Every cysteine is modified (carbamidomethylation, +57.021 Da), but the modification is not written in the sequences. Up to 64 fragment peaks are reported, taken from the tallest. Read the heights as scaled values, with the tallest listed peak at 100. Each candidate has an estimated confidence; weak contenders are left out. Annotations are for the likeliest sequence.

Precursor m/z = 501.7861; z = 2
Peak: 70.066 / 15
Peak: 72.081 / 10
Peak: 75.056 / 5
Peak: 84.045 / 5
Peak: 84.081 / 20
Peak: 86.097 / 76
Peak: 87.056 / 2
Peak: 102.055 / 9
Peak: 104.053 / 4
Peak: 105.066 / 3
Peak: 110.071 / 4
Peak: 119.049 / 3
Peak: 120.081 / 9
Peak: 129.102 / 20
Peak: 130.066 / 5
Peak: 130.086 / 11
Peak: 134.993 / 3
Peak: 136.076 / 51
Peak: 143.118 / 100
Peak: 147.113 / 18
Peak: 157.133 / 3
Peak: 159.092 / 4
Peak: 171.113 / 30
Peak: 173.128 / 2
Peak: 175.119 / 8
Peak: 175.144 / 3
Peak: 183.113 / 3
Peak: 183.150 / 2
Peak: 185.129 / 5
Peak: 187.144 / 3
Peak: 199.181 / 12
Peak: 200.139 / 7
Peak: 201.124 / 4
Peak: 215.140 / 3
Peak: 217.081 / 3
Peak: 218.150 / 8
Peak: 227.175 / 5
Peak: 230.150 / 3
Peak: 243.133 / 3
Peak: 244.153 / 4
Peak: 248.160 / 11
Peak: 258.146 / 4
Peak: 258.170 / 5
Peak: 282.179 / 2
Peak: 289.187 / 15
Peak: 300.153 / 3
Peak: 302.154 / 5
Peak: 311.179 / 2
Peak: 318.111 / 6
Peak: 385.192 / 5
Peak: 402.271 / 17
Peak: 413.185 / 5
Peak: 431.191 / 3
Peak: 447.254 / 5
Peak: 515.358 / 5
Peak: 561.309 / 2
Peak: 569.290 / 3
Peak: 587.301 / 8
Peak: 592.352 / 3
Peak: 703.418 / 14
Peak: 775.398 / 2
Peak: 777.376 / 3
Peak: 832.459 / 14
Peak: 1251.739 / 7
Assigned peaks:
| m/z | ion |
|---|---|
| 147.113 | y1 |
| 218.150 | y2 |
| 289.187 | y3 |
| 402.271 | y4 |
| 515.358 | y5 |
| 703.418 | y7 |
| 832.459 | y8 |
| 171.113 | b2 |
| 300.153 | b3 |
| 129.102 | y1-H2O |
| 130.086 | y1-NH3 |
| 200.139 | y2-H2O |
| 201.124 | y2-NH3 |
| 143.118 | a2 |
| 157.133 | LA-CO internal |
| 185.129 | LA internal |
| 199.181 | IL-CO internal |
| 215.140 | IE-CO internal |
| 227.175 | IL internal |
| 243.133 | IE internal |
| 302.154 | GMI internal |
| 318.111 | EGM internal |
| 84.045 | immonium E-H2O |
| 84.081 | immonium K-NH3 |
| 86.097 | immonium L/I |
| 102.055 | immonium E |
| 104.053 | immonium M |
Possible identities:
1. GIEGMILAAK, 99%
PTMs: none; Calculated monoisotopic mass: 1001.5580 Da; Share of listed intensity explained: 66%; Source protein: CTP synthase 2 (URA8, P38627); Position in protein: 382-391; Protein's organism: Saccharomyces cerevisiae; Neutral mass: 1001.558 Da; Order not fixed by the main ion series: G1-I2, G4-M5

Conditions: Species listed for the study: Chlamydomonas reinhardtii and Saccharomyces cerevisiae. Sample details: material: cell lysate; medium: full medium with 2% glucose; extract: GFP-Trap co-immunoprecipitation, on-bead tryptic digest. The protease here was trypsin. Recorded on Q Exactive HF. Fragment m/z values are singly charged equivalents where a charge could be assigned, and as recorded otherwise.